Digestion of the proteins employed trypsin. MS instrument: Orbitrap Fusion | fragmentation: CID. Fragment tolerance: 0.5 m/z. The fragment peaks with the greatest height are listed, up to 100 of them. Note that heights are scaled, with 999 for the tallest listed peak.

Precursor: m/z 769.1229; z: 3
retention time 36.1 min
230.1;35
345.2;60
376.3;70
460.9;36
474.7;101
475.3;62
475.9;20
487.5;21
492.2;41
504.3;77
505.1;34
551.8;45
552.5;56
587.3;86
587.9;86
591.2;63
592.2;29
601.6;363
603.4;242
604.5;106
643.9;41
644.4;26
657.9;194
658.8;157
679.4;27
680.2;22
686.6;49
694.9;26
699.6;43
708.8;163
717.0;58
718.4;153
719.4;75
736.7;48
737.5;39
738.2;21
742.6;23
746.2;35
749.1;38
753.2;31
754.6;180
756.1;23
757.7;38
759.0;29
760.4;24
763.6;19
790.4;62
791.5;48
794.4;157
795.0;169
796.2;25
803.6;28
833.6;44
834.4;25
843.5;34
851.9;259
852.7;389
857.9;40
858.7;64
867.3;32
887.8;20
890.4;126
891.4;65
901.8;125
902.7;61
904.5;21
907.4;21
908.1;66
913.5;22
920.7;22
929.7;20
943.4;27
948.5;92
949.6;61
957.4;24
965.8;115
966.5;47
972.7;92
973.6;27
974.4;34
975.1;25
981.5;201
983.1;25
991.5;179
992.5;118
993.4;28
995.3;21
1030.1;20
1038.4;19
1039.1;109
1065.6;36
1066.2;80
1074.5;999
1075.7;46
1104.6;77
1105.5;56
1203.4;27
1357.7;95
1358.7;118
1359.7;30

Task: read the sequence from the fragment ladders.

For precursor m/z 769.1229 and charge 3+: neutral mass 2304.347 Da.

y series, read from the C-terminus, beginning at water plus a proton (19.018):
y1 376.3: +357.3 = K(+229.16)
y2 504.3: +128.0 = Q
y3 603.4: +99.1 = V
y4 718.4: +115.0 = D
y5 833.6: +115.2 = D
y6 890.4: +56.8 = G
y7 991.5: +101.1 = T
y8 1104.6: +113.1 = L/I
y 1357.7: +253.1 = a gap that could be P + R
Subtracting the last y ion from MH+: 947.7 = a stretch of undetermined residues

The b series is read from the N-terminus and starts from a proton (1.007):
b1 345.2: +344.2 = D with the terminal +229.16
b2 492.2: +147.0 = F
b4 948.5: +456.3 = a gap that could be K(+229.16) + V

These steps get as far as [TMT6plex]-DF[gap 456.3][gap 253.1]LTGDDVQK[TMT6plex], leaving the gaps open. L = Leu or Ile.

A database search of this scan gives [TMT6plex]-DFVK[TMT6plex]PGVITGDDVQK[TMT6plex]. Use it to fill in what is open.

The gap of 456.3 is VK[TMT6plex], calculated 456.326.
The gap of 253.1 is PGV, calculated 253.143.
Calculated mass 2304.330 Da; observed 2304.347 Da.

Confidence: 99%
Fragment annotation: 601.6 [b7^2]; 851.9 [b12^2]; 603.4 [y3]; 981.5 [y14^2]; 657.9 [b8^2]; 991.5 [y7]; 708.8 [b9^2]; 794.4 [b11^2]; 718.4 [y4]; 890.4 [y6]; 901.8 [b13^2]; 992.5 [y7 M+1]; 965.8 [b14^2]; 604.5 [y3 M+1]; 474.7 [b4^2]; 1357.7 [y11]; 948.5 [b4]; 504.3 [y2]; 1104.6 [y8]; 719.4 [y4 M+1]; 376.3 [y1]; 891.4 [y6 M+1]; 949.6 [b4 M+1]; 345.2 [b1]; 1105.5 [y8 M+1]; 833.6 [y5]; 492.2 [b2]; 505.1 [y2 M+1]; 679.4 [y11^2]; 834.4 [y5 M+1]